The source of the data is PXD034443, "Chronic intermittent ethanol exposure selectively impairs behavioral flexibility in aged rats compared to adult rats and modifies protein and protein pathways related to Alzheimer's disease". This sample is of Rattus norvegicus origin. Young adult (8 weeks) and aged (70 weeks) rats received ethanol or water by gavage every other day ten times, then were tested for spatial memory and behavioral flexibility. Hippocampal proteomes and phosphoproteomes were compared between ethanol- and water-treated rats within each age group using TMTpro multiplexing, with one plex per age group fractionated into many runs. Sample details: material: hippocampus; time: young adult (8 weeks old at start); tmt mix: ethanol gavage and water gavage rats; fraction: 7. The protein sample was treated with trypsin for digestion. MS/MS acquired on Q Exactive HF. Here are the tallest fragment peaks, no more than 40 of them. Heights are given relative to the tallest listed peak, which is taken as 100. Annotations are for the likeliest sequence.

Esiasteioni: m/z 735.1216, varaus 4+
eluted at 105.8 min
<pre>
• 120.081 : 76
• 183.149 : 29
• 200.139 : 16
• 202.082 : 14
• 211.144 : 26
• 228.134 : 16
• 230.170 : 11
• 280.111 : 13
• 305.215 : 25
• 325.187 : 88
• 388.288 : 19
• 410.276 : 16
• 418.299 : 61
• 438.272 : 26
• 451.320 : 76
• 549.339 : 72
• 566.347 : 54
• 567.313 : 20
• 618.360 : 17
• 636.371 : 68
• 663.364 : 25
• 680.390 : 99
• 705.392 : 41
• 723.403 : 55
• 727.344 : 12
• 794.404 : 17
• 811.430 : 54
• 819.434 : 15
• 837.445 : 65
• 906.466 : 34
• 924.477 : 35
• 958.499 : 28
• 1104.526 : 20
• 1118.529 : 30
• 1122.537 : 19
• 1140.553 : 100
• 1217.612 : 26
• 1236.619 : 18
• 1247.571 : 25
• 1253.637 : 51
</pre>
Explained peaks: y1 +K(tmtpro) = 451.320 | y2 +D = 566.347 | y3 +N = 680.390 | y4 +M = 811.430 | y5 +F = 958.499 | y6 +C(cam) = 1118.529 | y7 +E = 1247.571 | b1 +(tmtpro)-L = 418.299 | b2 +M = 549.339 | b3 +S = 636.371 | b4 +S = 723.403 | b5 +N = 837.445 | b6 +S = 924.477 | b8 +TD = 1140.553 | b9 +L = 1253.637 | y3-NH3 = 663.364 | b3-H2O = 618.360 | b4-H2O = 705.392 | b5-H2O = 819.434 | b6-H2O = 906.466 | b8-H2O = 1122.537 | b9-NH3 = 1236.619 | int. LP-CO = 183.149 | int. LN-CO = 200.139 | int. SN = 202.082 | int. LP = 211.144 | int. LN = 228.134 | int. PLN = 325.187 | int. LPLN = 438.272 | int. PLNIE = 567.313 | int. PLNIEC(cam) = 727.344 | immonium F = 120.081 | whole tag = 305.215
Assignment: (tmtpro)-LMSSNSTDLPLNIEC(cam)FMNDK(tmtpro) - very high, 99%
Modified residues: a TMTpro tag on the N-terminus, carbamidomethylation on C15 and a TMTpro tag on K20 | Elemental formula: C113[13C]14H207N27[15N]4O41S3 | Theoretical neutral mass: 2936.4579 Da | Precursor mass error: -0.2 ppm | Explained intensity: 92% | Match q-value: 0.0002 | Protein match: Heat shock protein 105 kDa (Hsph1, Q66HA8) | Position in protein: 276-295 | Taxon: Rattus norvegicus | Neutral mass: 2936.457 Da | Residues whose order the peaks leave open: T7-D8, P10-I13